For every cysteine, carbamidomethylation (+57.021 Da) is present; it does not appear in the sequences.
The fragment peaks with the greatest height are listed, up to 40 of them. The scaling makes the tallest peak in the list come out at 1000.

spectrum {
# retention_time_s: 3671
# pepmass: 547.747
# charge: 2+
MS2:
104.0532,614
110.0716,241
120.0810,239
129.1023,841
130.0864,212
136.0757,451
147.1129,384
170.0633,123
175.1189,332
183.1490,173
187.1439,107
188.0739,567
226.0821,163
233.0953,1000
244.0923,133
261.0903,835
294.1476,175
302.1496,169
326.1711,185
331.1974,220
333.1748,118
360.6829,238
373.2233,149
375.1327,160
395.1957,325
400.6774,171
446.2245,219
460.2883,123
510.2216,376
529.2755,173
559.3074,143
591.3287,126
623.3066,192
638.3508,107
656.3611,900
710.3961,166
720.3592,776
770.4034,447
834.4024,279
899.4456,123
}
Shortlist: unidentified

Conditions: Recorded for this sample: organism: microbial mat metagenome (Epsilon- and Gammaproteobacteria); material: filamentous microbial biofilm; setting: shallow-water marine gas vent, about 3 m depth; extract: total protein, Laemmli buffer and urea, in-gel trypsin digest; method: label-free nanoLC-MS/MS, C18, Q Exactive HF, data-dependent acquisition. The digest was prepared with trypsin.